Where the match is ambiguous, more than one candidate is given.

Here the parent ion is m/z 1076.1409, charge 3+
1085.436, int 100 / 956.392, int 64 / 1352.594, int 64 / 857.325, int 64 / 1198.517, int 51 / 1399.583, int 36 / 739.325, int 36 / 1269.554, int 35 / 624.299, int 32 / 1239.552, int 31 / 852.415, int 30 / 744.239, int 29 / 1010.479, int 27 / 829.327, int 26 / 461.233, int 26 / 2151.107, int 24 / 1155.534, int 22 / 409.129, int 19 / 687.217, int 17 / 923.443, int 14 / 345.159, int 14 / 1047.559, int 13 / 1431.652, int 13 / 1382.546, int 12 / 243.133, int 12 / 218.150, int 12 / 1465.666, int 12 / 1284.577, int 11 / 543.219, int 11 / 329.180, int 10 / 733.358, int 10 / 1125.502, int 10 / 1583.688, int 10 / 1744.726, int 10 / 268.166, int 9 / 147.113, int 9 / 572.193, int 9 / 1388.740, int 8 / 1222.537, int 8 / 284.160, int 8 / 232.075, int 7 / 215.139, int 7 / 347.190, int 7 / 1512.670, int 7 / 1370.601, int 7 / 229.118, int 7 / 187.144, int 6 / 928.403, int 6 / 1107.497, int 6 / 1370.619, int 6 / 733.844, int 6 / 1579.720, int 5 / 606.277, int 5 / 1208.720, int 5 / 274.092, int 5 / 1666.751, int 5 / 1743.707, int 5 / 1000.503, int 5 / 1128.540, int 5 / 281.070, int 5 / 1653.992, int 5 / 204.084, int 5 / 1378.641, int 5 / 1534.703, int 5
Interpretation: C[+39.9949]HQYDGLVELATIC[+57.0215]ALC[+57.0215]NDSALDYNEAK (confidence 75%) / other (confidence 25%)
Matched peaks:
mz,ion
147.113,y1
187.144,TI-CO internal
215.139,TI internal
218.150,y2
229.118,VE internal
232.075,C[+57.0215]A internal
243.133,EL internal
281.070,b2
329.180,y3-H2O
345.159,IC[+57.0215]A internal
347.190,y3
409.129,b3
461.233,y4
543.219,b9++
572.193,b4
624.299,y5
687.217,b5
733.844,b13-NH3++
739.325,y6
744.239,b6
829.327,a7
852.415,y7
857.325,b7
923.443,y8
956.392,b8
1010.479,y9
1085.436,b9
1107.497,y10-H2O
1125.502,y10
1198.517,b10
1222.537,y11-NH3
1239.552,y11
1269.554,b11
1352.594,b12-H2O
1370.601,b12
1382.546,y12-NH3
1399.583,y12
1465.666,b13-H2O
1512.670,y13
1583.688,y14
1743.707,y15

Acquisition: Sample origin: Cricetulus griseus. The study asks why mutant Chinese hamster ovary cells (CHO-MG) take up less polyamine and resist the polyamine synthesis inhibitor MGBG. Label-free membrane proteomics compared four biological replicates each of wild-type CHO and CHO-MG cells, alongside genome sequencing and knockdown or complementation of ATP13A3. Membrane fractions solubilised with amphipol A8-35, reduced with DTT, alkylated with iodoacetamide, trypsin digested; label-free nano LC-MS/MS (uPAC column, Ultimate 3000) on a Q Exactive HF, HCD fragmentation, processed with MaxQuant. Recorded for this sample: strain: CHO cells; material: cells; extract: membrane fraction. The protease used was trypsin. MS/MS acquired on Q Exactive HF. Fragment m/z values are singly charged equivalents where a charge could be assigned, and as recorded otherwise.